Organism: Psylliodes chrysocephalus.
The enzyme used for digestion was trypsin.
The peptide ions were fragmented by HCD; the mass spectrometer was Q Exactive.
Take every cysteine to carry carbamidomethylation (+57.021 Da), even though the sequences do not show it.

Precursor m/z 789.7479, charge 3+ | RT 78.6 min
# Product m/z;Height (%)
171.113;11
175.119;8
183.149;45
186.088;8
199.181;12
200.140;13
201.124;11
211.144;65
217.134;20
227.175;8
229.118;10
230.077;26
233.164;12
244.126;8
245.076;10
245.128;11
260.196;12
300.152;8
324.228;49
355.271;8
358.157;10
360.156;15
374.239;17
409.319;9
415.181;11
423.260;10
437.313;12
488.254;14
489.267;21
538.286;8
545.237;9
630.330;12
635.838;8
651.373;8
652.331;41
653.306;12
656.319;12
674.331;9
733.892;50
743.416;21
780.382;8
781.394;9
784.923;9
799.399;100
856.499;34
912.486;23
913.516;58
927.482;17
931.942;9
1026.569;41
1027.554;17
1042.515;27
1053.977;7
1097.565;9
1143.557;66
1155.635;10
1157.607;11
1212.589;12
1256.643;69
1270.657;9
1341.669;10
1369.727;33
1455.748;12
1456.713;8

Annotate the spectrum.
ion	m/z
y2	260.196
b3	355.271
y3	374.239
GLED internal	415.181
y4	489.267
b5	630.330
b11++	635.838
y5	652.331
b6	743.416
y6-H2O	781.394
b14++	784.923
y6	799.399
b7	856.499
y7	912.486
b8	913.516
y9	1097.565
b10	1155.635
y10	1212.589
b11	1270.657
b13	1455.748

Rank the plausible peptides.
KLICDLLGLEDANIFYDNLK
Confidence: confident
Probably co-isolated: LPILTDFEIDYIK (2+), giving b2 211.144, b3 324.228, y3 423.260, b4 437.313, y4 538.286, y5 651.373, y7 927.482, y8 1042.515, y9 1143.557, b10 1157.607, y10 1256.643, y11 1369.727